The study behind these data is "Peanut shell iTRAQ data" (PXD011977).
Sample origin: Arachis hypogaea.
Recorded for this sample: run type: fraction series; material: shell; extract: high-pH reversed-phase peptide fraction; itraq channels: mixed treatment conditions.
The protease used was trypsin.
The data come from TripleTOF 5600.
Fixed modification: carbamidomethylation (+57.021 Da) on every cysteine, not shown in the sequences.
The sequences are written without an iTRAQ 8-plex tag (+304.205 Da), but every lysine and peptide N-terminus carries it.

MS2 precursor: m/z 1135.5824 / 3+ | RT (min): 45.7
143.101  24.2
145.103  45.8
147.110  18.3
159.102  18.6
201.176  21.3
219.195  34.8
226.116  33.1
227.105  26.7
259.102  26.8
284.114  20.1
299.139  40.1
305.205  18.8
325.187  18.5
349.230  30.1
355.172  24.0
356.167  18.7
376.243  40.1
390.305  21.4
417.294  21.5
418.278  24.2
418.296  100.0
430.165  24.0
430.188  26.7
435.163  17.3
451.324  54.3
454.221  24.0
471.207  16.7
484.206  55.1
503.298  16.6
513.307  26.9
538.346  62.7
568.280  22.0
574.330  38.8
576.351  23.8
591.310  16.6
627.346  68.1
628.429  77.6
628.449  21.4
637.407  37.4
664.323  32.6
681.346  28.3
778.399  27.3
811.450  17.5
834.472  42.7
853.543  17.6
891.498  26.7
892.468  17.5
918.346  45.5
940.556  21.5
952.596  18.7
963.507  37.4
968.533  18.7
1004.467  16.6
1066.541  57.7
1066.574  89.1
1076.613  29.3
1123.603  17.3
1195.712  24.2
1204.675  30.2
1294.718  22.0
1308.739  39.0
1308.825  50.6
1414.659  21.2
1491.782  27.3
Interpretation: LPLPQVENLPEGAESTMDIPSNMVSK, 90%
Modified residues: only the fixed ones
Elemental formula: C134[13C]14H246N36[15N]2O48S2
Theoretical neutral mass: 3403.7829 Da
Mass error: -16.9 ppm
Matched intensity: 27%
Cleavages seen: 10 of 25
Species: Arachis hypogaea
Neutral mass: 3403.725 Da
Residues whose order the peaks leave open: P2-L3, P4-Q5, E7-N8, L9-M17, D18-I19, P20-M23
Fragment annotation:
143.101  24.2 (?)
145.103  45.8 (?)
147.110  18.3 (?)
159.102  18.6 (?)
201.176  21.3 (?)
219.195  34.8 (?)
226.116  33.1 (?)
227.105  26.7 (?)
259.102  26.8 (?)
284.114  20.1 (?)
299.139  40.1 (?)
305.205  18.8 (?)
325.187  18.5 (PQV internal)
349.230  30.1 (?)
355.172  24.0 (?)
356.167  18.7 (?)
376.243  40.1 (?)
390.305  21.4 (a1)
417.294  21.5 (?)
418.278  24.2 (?)
418.296  100.0 (b1)
430.165  24.0 (?)
430.188  26.7 (?)
435.163  17.3 (?)
451.324  54.3 (y1)
454.221  24.0 (?)
471.207  16.7 (?)
484.206  55.1 (?)
503.298  16.6 (?)
513.307  26.9 (?)
538.346  62.7 (y2)
568.280  22.0 (?)
574.330  38.8 (?)
576.351  23.8 (?)
591.310  16.6 (?)
627.346  68.1 (?)
628.429  77.6 (b3)
628.449  21.4 (?)
637.407  37.4 (y3)
664.323  32.6 (?)
681.346  28.3 (?)
778.399  27.3 (?)
811.450  17.5 (?)
834.472  42.7 (?)
853.543  17.6 (b5)
891.498  26.7 (?)
892.468  17.5 (?)
918.346  45.5 (?)
940.556  21.5 (?)
952.596  18.7 (b6)
963.507  37.4 (?)
968.533  18.7 (?)
1004.467  16.6 (?)
1066.541  57.7 (?)
1066.574  89.1 (y7)
1076.613  29.3 (?)
1123.603  17.3 (?)
1195.712  24.2 (b8)
1204.675  30.2 (?)
1294.718  22.0 (y9)
1308.739  39.0 (?)
1308.825  50.6 (?)
1414.659  21.2 (?)
1491.782  27.3 (?)